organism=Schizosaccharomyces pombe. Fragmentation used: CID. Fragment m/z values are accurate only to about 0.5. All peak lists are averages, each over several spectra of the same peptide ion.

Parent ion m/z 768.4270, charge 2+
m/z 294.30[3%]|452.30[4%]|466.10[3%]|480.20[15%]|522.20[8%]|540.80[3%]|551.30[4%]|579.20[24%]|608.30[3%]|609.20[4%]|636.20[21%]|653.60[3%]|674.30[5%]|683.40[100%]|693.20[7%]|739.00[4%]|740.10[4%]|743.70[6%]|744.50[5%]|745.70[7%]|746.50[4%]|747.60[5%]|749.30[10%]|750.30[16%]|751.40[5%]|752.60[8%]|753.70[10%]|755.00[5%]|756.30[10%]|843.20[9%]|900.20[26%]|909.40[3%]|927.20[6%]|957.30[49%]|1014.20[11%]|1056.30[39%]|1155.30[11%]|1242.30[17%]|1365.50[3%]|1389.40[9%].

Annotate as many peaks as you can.
  522.20 y4+
  609.20 y5+ +S
  756.30 y6+ +F
  843.20 y7+ +S
  900.20 y8+ +G
  957.30 y9+ +G
  1056.30 y10+ +V
  1155.30 y11+ +V
  1365.50 y13+ +PL
  683.40 y13++
  480.20 b5+
  579.20 b6+ +V
  636.20 b7+ +G
  693.20 b8+ +G
  927.20 b10+ +SF
  1014.20 b11+ +S
  1242.30 b13+ +DI
  1389.40 b14+ +F
  674.30 y13-H2O++
  909.40 b10-H2O+
  452.30 a5+
  551.30 a6+
  608.30 a7+

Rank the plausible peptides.
GIPLVVGGSFSDIFK (confidence 99%)

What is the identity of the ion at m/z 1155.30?
The ion at m/z 1155.30 is y11+, corresponding to the last 11 residues (VVGGSFSDIFK), charge 1+.

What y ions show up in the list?
y4, y5, y6, y7, y8, y9, y10, y11 and y13.

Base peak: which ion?
m/z 683.40 is due to y13++, that is, the last 13 residues (PLVVGGSFSDIFK), charge 2+.

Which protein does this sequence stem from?
Homoaconitase, mitochondrial (lys2, Q9UT74), residues 617 to 631.